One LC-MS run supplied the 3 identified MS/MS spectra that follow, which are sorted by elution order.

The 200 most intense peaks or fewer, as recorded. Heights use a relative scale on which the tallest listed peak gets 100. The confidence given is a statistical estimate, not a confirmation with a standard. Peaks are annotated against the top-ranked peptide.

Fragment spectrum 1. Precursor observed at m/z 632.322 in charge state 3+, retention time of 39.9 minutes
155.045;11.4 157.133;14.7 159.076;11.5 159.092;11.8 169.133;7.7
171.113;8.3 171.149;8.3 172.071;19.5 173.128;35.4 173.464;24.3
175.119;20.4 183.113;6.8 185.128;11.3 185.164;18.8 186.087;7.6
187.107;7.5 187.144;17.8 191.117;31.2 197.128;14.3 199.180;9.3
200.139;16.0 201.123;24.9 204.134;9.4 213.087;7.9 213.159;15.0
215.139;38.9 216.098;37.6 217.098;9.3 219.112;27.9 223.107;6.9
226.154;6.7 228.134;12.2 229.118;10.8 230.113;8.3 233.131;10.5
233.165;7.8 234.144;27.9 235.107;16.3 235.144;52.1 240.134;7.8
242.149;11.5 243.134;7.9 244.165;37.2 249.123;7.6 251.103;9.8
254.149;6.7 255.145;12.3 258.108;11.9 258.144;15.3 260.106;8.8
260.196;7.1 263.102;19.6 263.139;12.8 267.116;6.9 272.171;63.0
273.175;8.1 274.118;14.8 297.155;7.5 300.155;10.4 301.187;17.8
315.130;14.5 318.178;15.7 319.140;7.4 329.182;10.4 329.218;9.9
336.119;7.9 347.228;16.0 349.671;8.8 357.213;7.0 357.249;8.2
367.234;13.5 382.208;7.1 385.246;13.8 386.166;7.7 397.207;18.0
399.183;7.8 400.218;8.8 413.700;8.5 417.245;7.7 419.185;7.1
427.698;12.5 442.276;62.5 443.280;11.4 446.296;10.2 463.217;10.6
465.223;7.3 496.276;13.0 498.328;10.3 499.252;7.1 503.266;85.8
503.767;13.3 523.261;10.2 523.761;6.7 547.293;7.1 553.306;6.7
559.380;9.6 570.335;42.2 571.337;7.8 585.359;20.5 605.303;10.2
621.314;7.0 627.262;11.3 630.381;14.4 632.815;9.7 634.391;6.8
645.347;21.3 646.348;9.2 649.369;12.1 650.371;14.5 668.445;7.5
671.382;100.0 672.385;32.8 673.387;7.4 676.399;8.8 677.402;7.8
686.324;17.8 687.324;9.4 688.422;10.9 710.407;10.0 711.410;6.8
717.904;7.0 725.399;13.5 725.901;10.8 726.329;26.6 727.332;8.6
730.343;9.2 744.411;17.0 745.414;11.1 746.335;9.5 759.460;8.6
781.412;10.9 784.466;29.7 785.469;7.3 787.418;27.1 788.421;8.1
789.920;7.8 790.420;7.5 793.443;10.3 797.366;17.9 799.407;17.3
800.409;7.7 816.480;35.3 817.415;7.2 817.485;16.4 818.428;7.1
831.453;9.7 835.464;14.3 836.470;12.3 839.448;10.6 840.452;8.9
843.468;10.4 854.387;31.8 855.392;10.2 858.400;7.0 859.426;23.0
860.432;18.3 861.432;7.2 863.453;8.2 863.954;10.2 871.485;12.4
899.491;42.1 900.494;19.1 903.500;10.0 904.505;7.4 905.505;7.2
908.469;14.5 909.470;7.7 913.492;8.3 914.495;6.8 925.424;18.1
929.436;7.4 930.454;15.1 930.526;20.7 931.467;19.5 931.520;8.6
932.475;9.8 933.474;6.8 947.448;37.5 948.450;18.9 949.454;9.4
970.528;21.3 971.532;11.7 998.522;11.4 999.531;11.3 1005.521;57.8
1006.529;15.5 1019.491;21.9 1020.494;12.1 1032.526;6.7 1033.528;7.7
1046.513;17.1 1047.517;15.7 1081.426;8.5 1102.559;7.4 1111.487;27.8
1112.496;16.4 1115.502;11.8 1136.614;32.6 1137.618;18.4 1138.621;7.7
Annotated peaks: 671.382: y6 | 272.171: y2 | 442.276: y4 | 570.335: y5 | 899.491: y8 | 672.385: y6 M+1 | 854.387: b9 | 784.466: y7 | 1111.487: b12 | 726.329: b7 | 970.528: y9 | 175.119: y1 | 900.494: y8 M+1 | 925.424: b10 | 797.366: b8 | 1112.496: b12 M+1 | 315.130: int GAAD | 427.698: b9^2 | 255.145: y2-17 | 228.134: int GVA | 258.108: int AAD | 971.532: y9 M+1 | 443.280: y4 M+1 | 627.262: b6 | 463.217: b10^2 | 300.155: int ADI | 855.392: b9 M+1 | 400.218: int ITQG | 727.332: b7 M+1 | 273.175: y2 M+1 | 571.337: y5 M+1 | 673.387: y6 M+2 | 785.469: y7 M+1 | 817.415: y17^2 | 419.185: b9-17^2 | 553.306: y5-17
Possible peptides:
1) NFHNGGVAGAADITQGLPR, very strong, 99%

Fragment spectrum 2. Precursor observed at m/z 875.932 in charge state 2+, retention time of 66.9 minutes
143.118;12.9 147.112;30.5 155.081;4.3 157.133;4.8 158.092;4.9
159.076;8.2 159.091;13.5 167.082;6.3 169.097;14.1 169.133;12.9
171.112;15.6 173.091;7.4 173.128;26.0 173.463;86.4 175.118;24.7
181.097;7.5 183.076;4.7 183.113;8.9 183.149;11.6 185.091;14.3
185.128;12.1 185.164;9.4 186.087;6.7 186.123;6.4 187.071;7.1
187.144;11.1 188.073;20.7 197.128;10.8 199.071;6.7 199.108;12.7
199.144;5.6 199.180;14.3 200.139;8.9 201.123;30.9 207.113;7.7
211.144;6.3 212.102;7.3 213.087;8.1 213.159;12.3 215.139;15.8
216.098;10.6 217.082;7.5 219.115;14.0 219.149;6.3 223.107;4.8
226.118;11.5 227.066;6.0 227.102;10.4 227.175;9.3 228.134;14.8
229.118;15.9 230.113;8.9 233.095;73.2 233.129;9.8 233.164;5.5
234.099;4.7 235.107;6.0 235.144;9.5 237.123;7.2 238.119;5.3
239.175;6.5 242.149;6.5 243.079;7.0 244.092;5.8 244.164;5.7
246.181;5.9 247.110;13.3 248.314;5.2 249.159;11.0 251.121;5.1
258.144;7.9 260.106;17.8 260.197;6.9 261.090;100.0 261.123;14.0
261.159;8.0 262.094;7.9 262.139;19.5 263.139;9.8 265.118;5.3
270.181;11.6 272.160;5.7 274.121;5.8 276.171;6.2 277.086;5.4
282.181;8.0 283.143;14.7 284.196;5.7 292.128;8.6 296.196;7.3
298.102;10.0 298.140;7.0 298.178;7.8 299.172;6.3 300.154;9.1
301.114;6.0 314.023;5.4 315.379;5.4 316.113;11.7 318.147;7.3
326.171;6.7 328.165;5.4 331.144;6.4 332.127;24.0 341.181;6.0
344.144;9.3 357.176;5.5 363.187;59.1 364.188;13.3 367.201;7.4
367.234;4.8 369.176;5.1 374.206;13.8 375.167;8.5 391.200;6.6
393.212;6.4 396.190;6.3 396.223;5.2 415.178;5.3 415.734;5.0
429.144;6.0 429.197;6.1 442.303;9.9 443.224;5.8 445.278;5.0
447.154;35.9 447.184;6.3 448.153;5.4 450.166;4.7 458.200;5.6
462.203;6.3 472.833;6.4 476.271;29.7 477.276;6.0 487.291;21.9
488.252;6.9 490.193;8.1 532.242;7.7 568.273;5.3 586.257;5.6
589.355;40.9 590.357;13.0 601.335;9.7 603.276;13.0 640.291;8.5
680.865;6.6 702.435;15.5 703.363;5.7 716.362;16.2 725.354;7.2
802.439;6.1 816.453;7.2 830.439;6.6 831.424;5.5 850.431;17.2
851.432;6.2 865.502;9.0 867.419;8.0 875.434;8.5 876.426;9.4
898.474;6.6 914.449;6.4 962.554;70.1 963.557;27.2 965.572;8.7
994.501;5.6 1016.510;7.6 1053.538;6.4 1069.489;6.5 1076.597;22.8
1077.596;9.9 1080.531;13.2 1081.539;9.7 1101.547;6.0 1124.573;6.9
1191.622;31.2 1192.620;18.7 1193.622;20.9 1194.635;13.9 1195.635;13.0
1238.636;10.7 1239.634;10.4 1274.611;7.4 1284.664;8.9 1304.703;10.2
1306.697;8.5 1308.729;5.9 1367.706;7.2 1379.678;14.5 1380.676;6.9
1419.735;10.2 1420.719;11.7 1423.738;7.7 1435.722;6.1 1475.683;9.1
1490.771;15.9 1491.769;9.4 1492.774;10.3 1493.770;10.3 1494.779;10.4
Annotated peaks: 261.090: b2 | 233.095: a2 | 962.554: y8 | 363.187: y3 | 589.355: y5 | 447.154: b4 | 1191.622: y10 | 147.112: y1 | 476.271: y4 | 963.557: y8 M+1 | 332.127: b3 | 1076.597: y9 | 487.291: int PYIL | 1193.622: y10 M+2 | 262.139: y2 | 1192.620: y10 M+1 | 1490.771: y13 | 702.435: y6 | 1194.635: y10 M+3 | 374.206: int PYI | 364.188: y3 M+1 | 590.357: y5 M+1 | 316.113: int EAD | 1492.774: y13 M+2 | 1493.770: y13 M+3 | 1304.703: y11 | 1419.735: y12 | 298.102: int EAD-18 | 1077.596: y9 M+1 | 1491.769: y13 M+1 | 344.144: int DLD | 300.154: int ADL | 865.502: y7 | 375.167: int NPY | 490.193: int DNPY | 867.419: p-17^2 | 262.094: b2 M+1 | 243.079: b2-18 | 488.252: int NPYI | 429.197: int EADL | 429.144: b4-18 | 477.276: y4 M+1 | 448.153: b4 M+1 | 234.099: a2 M+1
Possible peptides:
1) MEADLDNPYILITDK, very strong, 99%

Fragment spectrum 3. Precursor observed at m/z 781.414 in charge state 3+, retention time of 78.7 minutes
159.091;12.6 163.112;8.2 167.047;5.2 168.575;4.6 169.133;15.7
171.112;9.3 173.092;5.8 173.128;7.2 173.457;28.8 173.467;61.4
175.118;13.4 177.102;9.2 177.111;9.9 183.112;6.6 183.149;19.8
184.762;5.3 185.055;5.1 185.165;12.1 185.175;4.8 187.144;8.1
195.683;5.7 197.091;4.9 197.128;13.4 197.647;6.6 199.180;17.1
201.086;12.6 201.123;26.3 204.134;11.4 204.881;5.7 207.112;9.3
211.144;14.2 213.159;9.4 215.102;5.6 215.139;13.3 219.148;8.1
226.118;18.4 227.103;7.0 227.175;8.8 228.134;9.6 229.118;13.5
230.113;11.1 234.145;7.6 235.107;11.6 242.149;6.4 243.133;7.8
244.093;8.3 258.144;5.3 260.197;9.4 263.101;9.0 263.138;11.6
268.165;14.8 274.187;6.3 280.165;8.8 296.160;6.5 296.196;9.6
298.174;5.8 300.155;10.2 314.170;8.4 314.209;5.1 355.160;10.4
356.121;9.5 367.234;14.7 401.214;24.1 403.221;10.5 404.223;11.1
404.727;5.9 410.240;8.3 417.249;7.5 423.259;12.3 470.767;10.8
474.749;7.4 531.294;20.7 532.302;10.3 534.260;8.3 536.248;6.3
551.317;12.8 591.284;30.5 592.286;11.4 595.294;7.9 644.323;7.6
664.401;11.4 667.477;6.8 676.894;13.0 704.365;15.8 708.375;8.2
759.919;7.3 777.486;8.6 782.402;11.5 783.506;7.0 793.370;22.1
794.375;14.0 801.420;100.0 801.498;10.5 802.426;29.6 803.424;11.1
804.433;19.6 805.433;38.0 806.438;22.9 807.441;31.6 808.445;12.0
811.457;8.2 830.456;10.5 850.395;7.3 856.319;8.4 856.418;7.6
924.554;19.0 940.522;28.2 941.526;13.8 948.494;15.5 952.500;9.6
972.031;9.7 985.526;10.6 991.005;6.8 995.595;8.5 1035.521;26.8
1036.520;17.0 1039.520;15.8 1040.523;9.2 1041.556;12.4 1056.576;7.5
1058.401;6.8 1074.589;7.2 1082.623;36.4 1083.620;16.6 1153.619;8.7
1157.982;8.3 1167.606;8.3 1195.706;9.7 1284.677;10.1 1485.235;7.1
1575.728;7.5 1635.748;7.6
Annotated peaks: 1082.623: y9 | 793.370: b7 | 924.554: y7 | 1083.620: y9 M+1 | 794.375: b7 M+1 | 551.317: y4 | 423.259: y3 | 664.401: y5 | 1195.706: y10 | 260.197: y2 | 777.486: y6 | 995.595: y8
Possible peptides:
1) VGDKEYTPQEISAFILQYIK, strong, 90%

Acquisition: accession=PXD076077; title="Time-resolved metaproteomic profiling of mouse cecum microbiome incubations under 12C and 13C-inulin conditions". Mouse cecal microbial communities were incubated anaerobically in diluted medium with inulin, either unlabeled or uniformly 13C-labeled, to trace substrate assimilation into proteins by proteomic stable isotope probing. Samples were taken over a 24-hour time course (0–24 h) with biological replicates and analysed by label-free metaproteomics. Peptides were produced with trypsin as the protease. The fragmentation method was HCD, and the measurements were made on Orbitrap Fusion.